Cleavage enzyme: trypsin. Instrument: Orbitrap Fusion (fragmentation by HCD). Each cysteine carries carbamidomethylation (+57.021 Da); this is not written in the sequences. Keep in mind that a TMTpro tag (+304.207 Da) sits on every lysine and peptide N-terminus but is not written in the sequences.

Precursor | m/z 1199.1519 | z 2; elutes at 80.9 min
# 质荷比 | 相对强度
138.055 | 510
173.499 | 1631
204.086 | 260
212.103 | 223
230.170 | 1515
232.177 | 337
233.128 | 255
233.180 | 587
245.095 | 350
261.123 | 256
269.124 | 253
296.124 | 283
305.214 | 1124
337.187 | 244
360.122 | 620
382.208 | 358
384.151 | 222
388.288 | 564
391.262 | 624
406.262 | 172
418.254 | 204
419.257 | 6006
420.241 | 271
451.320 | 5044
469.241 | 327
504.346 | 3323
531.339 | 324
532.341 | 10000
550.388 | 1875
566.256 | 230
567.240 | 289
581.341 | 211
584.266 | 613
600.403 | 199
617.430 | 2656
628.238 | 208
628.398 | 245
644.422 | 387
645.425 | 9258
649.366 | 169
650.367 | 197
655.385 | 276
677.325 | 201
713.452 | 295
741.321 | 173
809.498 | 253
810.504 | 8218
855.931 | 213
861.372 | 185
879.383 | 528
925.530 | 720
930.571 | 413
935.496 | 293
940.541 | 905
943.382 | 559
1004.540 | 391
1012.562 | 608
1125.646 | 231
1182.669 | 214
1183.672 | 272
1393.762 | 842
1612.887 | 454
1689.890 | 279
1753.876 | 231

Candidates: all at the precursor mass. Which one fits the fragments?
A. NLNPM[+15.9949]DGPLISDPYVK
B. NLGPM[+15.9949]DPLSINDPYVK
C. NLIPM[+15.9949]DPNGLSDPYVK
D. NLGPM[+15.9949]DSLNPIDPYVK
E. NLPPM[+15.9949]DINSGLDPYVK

NLIPM[+15.9949]DPNGLSDPYVK, option C. Number of matched b and y ions: 9 for A, 7 for B, 13 for C, 7 for D and 8 for E.

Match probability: 99%
Peaks accounted for:
int PN	212.103
int PY-CO	233.128
int PM[+15.9949]	245.095
int PY	261.123
int PNG	269.124
cleaved tag	305.214
int PM[+15.9949]D	360.122
int PNGL	382.208
int DPNG	384.151
a1	391.262
b1	419.257
y1	451.320
int PNGLS	469.241
a2	504.346
b2	532.341
y2	550.388
int PNGLSD	584.266
a3	617.430
int PM[+15.9949]DPNG	628.238
b3-NH3	628.398
b3	645.425
y3	713.452
y4	810.504
y5	925.530
b6-CH4SO	940.541
b6	1004.540
y6	1012.562
y7	1125.646
y8	1182.669
y8 M+1	1183.672
y10	1393.762